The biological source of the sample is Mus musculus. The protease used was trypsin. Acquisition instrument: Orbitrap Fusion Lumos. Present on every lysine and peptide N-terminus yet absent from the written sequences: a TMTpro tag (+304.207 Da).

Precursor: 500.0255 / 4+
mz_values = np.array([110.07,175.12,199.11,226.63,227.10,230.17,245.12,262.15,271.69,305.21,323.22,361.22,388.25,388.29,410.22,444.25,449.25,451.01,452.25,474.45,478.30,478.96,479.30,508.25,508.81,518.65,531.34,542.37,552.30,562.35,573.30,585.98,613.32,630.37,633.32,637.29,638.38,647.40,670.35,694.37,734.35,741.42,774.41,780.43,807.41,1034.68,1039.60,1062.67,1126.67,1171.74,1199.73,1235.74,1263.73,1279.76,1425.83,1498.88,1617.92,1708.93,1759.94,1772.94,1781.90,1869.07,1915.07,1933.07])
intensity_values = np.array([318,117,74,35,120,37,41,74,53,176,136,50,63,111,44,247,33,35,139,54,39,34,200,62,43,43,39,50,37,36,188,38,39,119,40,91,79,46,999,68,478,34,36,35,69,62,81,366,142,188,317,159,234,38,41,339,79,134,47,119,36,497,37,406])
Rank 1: M[Oxidation]LEKHPEM[Oxidation]VSR [0.99]
Chemical formula: C73[13C]14H147N19[15N]4O25S2 | Calculated monoisotopic mass: 1996.0731 Da | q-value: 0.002 | From protein: Mast cell carboxypeptidase A (Cpa3, P15089) | Organism: Mus musculus | Precursor neutral mass: 1996.073 Da | Order taken from the database: L2-E3
Fragment matches: 175.12 is y1+ +R | 262.15 is y2+ +S | 361.22 is y3+ +V | 508.25 is y4+ +M[Oxidation] | 637.29 is y5+ +E | 734.35 is y6+ +P | 452.25 is b1+ +M[Oxidation] | 694.37 is b3+ +LE | 1126.67 is b4+ +K | 1263.73 is b5+ +H | 245.12 is y2-NH3+ | 444.25 is y4-CH4SO+ | 573.30 is y5-CH4SO+ | 670.35 is y6-CH4SO+ | 807.41 is y7-CH4SO+ | 630.37 is b3-CH4SO+ | 1062.67 is b4-CH4SO+ | 1199.73 is b5-CH4SO+ | 1425.83 is b7-CH4SO+ | 1235.74 is a5+ | 110.07 is imm H | 305.21 is whole tag